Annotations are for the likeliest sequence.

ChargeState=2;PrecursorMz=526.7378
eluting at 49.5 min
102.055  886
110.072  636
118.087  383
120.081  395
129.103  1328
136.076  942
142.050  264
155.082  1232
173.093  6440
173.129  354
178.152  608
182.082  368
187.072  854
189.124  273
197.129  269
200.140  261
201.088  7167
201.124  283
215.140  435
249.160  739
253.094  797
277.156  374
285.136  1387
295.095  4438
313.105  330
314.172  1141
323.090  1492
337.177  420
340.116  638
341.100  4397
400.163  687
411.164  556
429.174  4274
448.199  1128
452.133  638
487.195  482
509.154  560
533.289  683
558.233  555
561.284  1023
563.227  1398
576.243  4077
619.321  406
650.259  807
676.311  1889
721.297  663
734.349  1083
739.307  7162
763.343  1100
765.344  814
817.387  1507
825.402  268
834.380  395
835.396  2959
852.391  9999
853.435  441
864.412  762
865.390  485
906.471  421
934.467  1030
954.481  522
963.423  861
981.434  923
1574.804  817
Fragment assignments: 429.174 = y4; 576.243 = y5; 739.307 = y6; 852.391 = y7; 981.434 = y8; 201.088 = b2; 314.172 = b3; 963.423 = b8; 411.164 = y4-H2O; 558.233 = y5-H2O; 721.297 = y6-H2O; 834.380 = y7-H2O; 173.093 = a2; 249.160 = internal-LY-CO; 253.094 = internal-HD; 277.156 = internal-LY; 285.136 = internal-FH; 400.163 = internal-FHD; 448.199 = internal-YFH; 487.195 = internal-FHDS; 561.284 = internal-LYFH; 563.227 = internal-YFHD; 102.055 = E immonium; 110.072 = H immonium; 120.081 = F immonium; 136.076 = Y immonium
Call: AELYFHDSA
Probability: 0.99
Modified residues: none
Calculated monoisotopic mass: 1051.4611 Da
Matched intensity: 61%
Bonds covered: 6 of 8
Source protein: A-kinase anchor protein 11 (AKAP11, Q9UKA4)
Species: Homo sapiens
Residues whose order the peaks leave open: H6-S8

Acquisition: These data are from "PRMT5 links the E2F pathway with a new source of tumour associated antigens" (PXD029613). The material is from Homo sapiens. Conditions of this sample: strain: HCT116; material: colon cancer cells. Sample preparation did not include digestion with a protease. For these measurements the instrument was Orbitrap Fusion Lumos.